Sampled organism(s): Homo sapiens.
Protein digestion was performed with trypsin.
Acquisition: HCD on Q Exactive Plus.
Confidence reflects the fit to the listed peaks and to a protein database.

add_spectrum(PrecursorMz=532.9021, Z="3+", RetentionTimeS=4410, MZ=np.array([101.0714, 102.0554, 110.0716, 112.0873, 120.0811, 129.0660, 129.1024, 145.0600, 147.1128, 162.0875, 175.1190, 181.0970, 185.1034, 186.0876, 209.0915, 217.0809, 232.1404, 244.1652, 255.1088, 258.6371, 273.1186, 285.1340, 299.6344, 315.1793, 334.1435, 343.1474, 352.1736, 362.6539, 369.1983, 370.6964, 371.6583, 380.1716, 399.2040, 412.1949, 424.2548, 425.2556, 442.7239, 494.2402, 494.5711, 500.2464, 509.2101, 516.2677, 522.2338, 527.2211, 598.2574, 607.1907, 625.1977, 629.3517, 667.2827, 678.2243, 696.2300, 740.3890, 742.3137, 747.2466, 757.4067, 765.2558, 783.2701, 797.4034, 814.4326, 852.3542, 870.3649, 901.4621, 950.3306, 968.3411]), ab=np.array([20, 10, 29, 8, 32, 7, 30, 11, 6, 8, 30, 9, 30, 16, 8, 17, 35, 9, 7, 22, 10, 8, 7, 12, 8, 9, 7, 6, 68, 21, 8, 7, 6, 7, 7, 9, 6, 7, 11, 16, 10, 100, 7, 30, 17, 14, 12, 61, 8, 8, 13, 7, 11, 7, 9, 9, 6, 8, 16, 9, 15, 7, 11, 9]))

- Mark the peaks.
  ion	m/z
immonium Q	101.0714
a1	102.0554
immonium H	110.0716
immonium R-NH3	112.0873
immonium F	120.0811
int(SG)	145.0600
y1	175.1190
y3^2	185.1034
int(GQ)	186.0876
y2	232.1404
int(SGQ-H2O)	255.1088
y4^2	258.6371
int(SGQ)	273.1186
int(FH)	285.1340
b6-H3PO4^2	299.6344
y5^2	315.1793
b7-H3PO4^2	343.1474
y3-NH3	352.1736
y3	369.1983
y6-NH3^2	370.6964
b8-H3PO4^2	371.6583
y7-NH3^2	399.2040
b4-H3PO4	412.1949
y8-NH3^2	442.7239
precursor-H3PO4^3	500.2464
y4	516.2677
precursor-NH3^3	527.2211
b6-H3PO4	598.2574
b5-H2O	607.1907
b5	625.1977
y5	629.3517
b6-H2O	678.2243
b6	696.2300
y6-NH3	740.3890
b8-H3PO4	742.3137
y6	757.4067
b7-H2O	765.2558
b7	783.2701
y7-NH3	797.4034
y7	814.4326
b9-H3PO4	870.3649
y8	901.4621
b9-H2O	950.3306
b9	968.3411

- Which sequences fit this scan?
  1. ERGS(ph)DASGQLFHGR (99%)

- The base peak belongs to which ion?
  m/z 516.2677, ion y4, the last 4 residues (FHGR), charge 1+.

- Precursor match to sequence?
  theoretical_mz=532.9020; error=+0.2 ppm.